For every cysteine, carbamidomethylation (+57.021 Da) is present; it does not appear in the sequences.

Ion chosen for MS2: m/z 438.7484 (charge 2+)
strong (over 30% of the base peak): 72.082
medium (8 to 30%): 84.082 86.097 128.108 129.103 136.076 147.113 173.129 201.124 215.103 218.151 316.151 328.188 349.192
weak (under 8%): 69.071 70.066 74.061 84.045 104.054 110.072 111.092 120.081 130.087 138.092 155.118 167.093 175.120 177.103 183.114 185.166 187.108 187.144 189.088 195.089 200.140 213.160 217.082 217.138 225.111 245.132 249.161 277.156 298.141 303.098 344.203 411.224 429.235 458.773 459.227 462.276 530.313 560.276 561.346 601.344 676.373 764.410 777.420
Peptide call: VTDVIMAK
Reliability: 99%
PTMs: none
Elemental formula: C38H69N9O12S
Explained intensity: 78%
Bonds covered: 7 of 7
Source protein: Putative inosine-5'-monophosphate dehydrogenase related protein II (PAB2191, Q1Q1N9)
Protein positions: 2-9
Taxon: Kuenenia stuttgartiensis
Annotation: 147.113 y1 | 218.151 y2 | 349.192 y3 | 462.276 y4 | 561.346 y5 | 676.373 y6 | 777.420 y7 | 201.124 b2 | 316.151 b3 | 129.103 y1-H2O | 130.087 y1-NH3 | 200.140 y2-H2O | 183.114 b2-H2O | 298.141 b3-H2O | 173.129 a2 | 185.166 int. VI-CO | 187.108 int. DV-CO | 189.088 int. TD-CO | 213.160 int. VI | 215.103 int. DV | 217.082 int. TD | 217.138 int. IM-CO | 245.132 int. IM | 328.188 int. DVI | 344.203 int. VIM | 429.235 int. TDVI | 459.227 int. DVIM | 72.082 V immonium | 74.061 T immonium | 84.082 K-NH3 immonium | 86.097 L/I immonium | 104.054 M immonium

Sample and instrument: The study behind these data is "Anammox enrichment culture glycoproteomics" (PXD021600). Species listed for the study: Candidatus Kuenenia stuttgartensis and Candidatus Brocadia sapporoensis. Bead-beating lysis, TCA precipitation, reduction/alkylation, trypsin digestion, HLB desalting, optional ZIC glycopeptide enrichment or in-gel digestion; nanoLC C18 on Q Exactive Plus, DDA top10 (MS2 17K or 140K resolution). Recorded for this sample: material: enrichment culture biomass. Protease: trypsin. Peptide fragmentation: HCD.